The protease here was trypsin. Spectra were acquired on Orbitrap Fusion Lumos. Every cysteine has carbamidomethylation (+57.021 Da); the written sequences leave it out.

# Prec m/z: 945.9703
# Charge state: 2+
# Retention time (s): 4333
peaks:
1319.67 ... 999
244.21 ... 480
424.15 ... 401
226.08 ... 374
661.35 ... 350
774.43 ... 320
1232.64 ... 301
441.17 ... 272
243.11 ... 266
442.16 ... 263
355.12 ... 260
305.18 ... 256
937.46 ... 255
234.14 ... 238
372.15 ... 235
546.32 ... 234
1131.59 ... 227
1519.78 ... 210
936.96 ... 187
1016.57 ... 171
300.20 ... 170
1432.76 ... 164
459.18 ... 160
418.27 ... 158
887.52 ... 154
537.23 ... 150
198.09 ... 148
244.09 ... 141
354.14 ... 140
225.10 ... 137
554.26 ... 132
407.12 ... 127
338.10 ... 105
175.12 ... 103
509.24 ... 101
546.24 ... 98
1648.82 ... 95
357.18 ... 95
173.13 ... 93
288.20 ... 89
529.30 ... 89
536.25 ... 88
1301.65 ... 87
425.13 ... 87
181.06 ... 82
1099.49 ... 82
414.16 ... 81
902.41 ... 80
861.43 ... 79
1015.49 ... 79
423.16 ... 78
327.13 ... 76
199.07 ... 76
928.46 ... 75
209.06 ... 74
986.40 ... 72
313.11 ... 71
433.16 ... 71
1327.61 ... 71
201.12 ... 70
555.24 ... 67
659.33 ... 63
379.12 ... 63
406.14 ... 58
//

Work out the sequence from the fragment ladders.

A neutral mass of 1889.926 Da follows from the precursor at m/z 945.9703 with charge 2+.

y ions, from the C-terminus, starting at water plus a proton (19.018):
y2 234.14: +215.12 = a mass that would fit K + S
y3 305.18: +71.04 = A
y4 418.27: +113.09 = L/I
y5 546.32: +128.05 = Q
y6 661.35: +115.03 = D
y7 774.43: +113.08 = L/I
y8 887.52: +113.09 = L/I
y9 1016.57: +129.05 = E
y10 1131.59: +115.02 = D
y11 1232.64: +101.05 = T
y12 1319.67: +87.03 = S
y13 1432.76: +113.09 = L/I
y14 1519.78: +87.02 = S
y15 1648.82: +129.04 = E
Step from the final y ion to the whole peptide (MH+): 242.11 = a mass that would fit E + L/I, or N + Q

b ions in order from the N-terminus, measured from a proton (1.007):
b2 243.11: +242.10 = a mass that would fit N + Q
b3 372.15: +129.04 = E
b4 459.18: +87.03 = S

Partial sequence: <242.10>ESLSTDELLDQLA<215.12>. Each L may be isoleucine.

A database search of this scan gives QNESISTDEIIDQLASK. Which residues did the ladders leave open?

242.10 = QN (calculated 242.102)
215.12 = SK (calculated 215.127)
Total: 1889.922 Da calculated, 1889.926 Da from the precursor.

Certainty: 0.99
Identified fragments:
173.13 → SI-CO internal
201.12 → SI internal
225.10 → b2-H2O
226.08 → b2-NH3
234.14 → y2
243.11 → b2
244.09 → NE internal
305.18 → y3
354.14 → b3-H2O
355.12 → b3-NH3
357.18 → IDQ internal
372.15 → b3
418.27 → y4
433.16 → STDE internal
441.17 → b4-H2O
442.16 → b4-NH3
459.18 → b4
529.30 → y5-NH3
546.32 → y5
554.26 → b5-H2O
555.24 → b5-NH3
661.35 → y6
774.43 → y7
887.52 → y8
936.96 → parent-H2O^2
937.46 → parent-NH3^2
986.40 → b9-H2O
1016.57 → y9
1099.49 → b10-H2O
1131.59 → y10
1232.64 → y11
1301.65 → y12-H2O
1319.67 → y12
1327.61 → b12-H2O
1432.76 → y13
1519.78 → y14
1648.82 → y15